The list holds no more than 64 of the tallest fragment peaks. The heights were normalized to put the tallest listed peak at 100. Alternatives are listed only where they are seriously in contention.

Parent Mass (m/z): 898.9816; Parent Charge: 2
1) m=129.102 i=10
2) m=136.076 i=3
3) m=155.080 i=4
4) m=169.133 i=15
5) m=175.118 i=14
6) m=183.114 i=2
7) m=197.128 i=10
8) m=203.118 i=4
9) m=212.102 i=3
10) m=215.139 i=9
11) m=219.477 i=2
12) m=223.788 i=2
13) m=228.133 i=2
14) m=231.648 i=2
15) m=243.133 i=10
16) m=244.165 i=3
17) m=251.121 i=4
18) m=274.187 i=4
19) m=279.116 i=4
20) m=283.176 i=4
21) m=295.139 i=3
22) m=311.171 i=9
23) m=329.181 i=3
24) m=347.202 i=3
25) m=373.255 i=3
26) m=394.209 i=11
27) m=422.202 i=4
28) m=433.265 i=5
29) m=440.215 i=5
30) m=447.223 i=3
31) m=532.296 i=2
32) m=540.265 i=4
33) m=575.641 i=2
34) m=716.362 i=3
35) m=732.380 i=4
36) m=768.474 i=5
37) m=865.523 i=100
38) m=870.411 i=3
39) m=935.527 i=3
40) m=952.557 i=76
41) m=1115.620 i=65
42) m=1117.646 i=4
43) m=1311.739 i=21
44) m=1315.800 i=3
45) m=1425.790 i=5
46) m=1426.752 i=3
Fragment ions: 175.118 = y1 | 274.187 = y2 | 373.255 = y3 | 768.474 = y7 | 865.523 = y8 | 433.265 = y8^2 | 952.557 = y9 | 1115.620 = y10 | 1311.739 = y12 | 1425.790 = y14 | 243.133 = b2 | 935.527 = y9-NH3 | 215.139 = a2 | 155.080 = int GP | 169.133 = int PV-CO | 197.128 = int PV | 212.102 = int GGP | 228.133 = int QV | 311.171 = int GGPV | 394.209 = int PPAQ | 447.223 = int PVYS | 136.076 = Y immonium
Rank 1: LEEGGPVYSPPAQVVVR
Confidence: 99%
Mods: none
Chemical formula: C81H129N21O25
Error: +1.0 ppm
Share of listed intensity explained: 82%
Bond coverage: 10 of 16
Protein: Mitochondrial proton/calcium exchanger protein (Letm1, Q9Z2I0)
Position in protein: 133-149
Organism: Mus musculus

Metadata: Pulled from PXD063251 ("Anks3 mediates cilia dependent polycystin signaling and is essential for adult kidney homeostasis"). Origin (species): Mus musculus. The study asks how Anks3 mediates cilia-dependent polycystin signaling in the kidney. Anks3 was immunoprecipitated from primary kidney cell cultures of an inducible Pkd1 conditional mouse line, with (Pkd1 knockout) or without (wild type) in vitro doxycycline induction, three mice each. The Anks3 interactors and phosphorylation changes were compared by label-free proteomics. Conditions of this sample: strain: Pkd1 flox/flox; Pax8rtTA; TetOCre; material: primary kidney cell culture; extract: anti-Anks3 immunoprecipitate, 75 kDa gel band. Digestion protease: trypsin. The instrument in this experiment was Q Exactive Plus.